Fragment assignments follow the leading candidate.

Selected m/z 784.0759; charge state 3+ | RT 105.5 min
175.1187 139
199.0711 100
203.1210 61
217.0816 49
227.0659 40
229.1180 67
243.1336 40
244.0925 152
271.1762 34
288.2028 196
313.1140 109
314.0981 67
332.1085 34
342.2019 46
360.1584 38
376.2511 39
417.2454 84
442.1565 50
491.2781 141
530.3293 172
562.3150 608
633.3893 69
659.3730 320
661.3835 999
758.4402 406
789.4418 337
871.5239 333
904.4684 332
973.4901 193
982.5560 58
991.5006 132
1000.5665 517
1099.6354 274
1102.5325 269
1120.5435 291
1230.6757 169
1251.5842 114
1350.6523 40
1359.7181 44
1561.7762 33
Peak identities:
- y1+, 175.1187
- y2+, 288.2028
- y3+, 417.2454
- y4+, 530.3293
- y5+, 659.3730
- y6+, 758.4402
- y7+, 871.5239
- y8+, 1000.5665
- y9+, 1099.6354
- y10+, 1230.6757
- y11+, 1359.7181
- y13+, 1561.7762
- b1+, 376.2511
- b2+, 491.2781
- b3+, 562.3150
- b4+, 661.3835
- b5+, 789.4418
- b6+, 904.4684
- b7+, 991.5006
- b8+, 1120.5435
- b9+, 1251.5842
- b10+, 1350.6523
- y2-NH3+, 271.1762
- y8-H2O+, 982.5560
- b7-H2O+, 973.4901
- b8-H2O+, 1102.5325
- a4+, 633.3893
- internal SE-H2O, 199.0711
- internal SE, 217.0816
- internal VE, 229.1180
- internal EL, 243.1336
- internal QD, 244.0925
- internal DSE-H2O, 314.0981
- internal DSE, 332.1085
- internal VEL, 342.2019
- internal EMV, 360.1584
Proposed peptide: [TMTpro]-ADAVQDSEMVELVELEIR [99%]
Modified residues: a TMTpro tag on the N-terminus
Chemical formula: C94[13C]7H169N23[15N]2O36S
Monoisotopic mass: 2349.2058 Da
Precursor mass error: +0.0 ppm
Explained intensity: 96%
Bond coverage: 17 of 17
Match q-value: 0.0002
Precursor neutral mass: 2349.206 Da
Residues the ladder does not order: none

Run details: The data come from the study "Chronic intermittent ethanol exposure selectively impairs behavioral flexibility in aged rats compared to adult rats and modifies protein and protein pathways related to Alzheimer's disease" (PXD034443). Sample source (organism): Rattus norvegicus. Conditions of this sample: material: hippocampus; time: young adult (8 weeks old at start); tmt mix: ethanol gavage and water gavage rats; fraction: 8. Peptides were generated by digestion with trypsin. Measured on Q Exactive HF.